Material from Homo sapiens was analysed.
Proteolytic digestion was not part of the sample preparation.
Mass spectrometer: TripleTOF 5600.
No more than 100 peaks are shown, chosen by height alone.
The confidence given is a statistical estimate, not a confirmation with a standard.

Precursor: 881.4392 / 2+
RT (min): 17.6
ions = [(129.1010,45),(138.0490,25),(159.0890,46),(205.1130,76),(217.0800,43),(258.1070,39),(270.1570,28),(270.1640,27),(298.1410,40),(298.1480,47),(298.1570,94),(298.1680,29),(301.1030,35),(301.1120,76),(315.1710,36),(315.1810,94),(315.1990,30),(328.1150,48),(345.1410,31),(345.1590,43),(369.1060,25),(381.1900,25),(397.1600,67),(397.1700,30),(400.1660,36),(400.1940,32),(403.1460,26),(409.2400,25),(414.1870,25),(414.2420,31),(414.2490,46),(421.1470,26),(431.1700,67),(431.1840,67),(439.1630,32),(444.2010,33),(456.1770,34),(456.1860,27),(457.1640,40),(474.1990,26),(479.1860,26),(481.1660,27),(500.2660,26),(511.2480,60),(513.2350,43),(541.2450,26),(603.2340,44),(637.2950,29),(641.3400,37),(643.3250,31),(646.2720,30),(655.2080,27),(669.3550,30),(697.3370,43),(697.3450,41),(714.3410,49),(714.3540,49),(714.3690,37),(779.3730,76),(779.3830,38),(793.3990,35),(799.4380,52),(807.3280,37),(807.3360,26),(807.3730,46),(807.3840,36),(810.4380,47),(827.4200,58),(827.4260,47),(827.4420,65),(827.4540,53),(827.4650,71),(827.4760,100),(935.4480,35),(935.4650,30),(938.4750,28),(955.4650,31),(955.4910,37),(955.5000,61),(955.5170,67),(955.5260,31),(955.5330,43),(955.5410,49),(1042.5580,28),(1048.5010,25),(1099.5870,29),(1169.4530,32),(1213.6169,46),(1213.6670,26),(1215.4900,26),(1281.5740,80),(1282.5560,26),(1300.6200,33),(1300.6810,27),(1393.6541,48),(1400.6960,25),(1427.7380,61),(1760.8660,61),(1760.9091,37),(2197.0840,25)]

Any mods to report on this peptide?
Negative.

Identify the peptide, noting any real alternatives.
WKVDNALQSGNSQESV
Estimated probability: 0.99

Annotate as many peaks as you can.
205.11 [y(2)]; 807.34 [y(8)]; 1048.50 [y(10)]; 315.18 [b(2)]; 414.25 [b(3)]; 643.33 [b(5)]; 714.35 [b(6)]; 827.44 [b(7)]; 955.50 [b(8)]; 1042.56 [b(9)]; 1099.59 [b(10)]; 1213.62 [b(11)]; 1300.62 [b(12)]; 779.37 [b(14)++]; 444.20 [y(4)-H2O]; 646.27 [y(6)-NH3]; 779.38 [y(15)-H2O++]; 298.16 [b(2)-NH3]; 511.25 [b(4)-H2O]; 697.34 [b(6)-NH3]; 810.44 [b(7)-NH3]; 938.48 [b(8)-NH3]; 799.44 [a(7)]; 301.11 [internal DNA]; 345.14 [internal SQE]; 159.09 [Imm-W]

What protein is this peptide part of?
Immunoglobulin kappa constant (IGKC, P01834), residues 41 to 56 (shared; other genes: 1).

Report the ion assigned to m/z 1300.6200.
m/z 1300.6200 is assigned as b(12), that is, the first 12 residues (WKVDNALQSGNS), charge 1+.

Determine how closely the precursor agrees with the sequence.
From the calculated m/z, 881.4237, an error of +17.5 ppm follows.

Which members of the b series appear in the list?
b2, b3, b5, b6, b7, b8, b9, b10, b11, b12 and b14.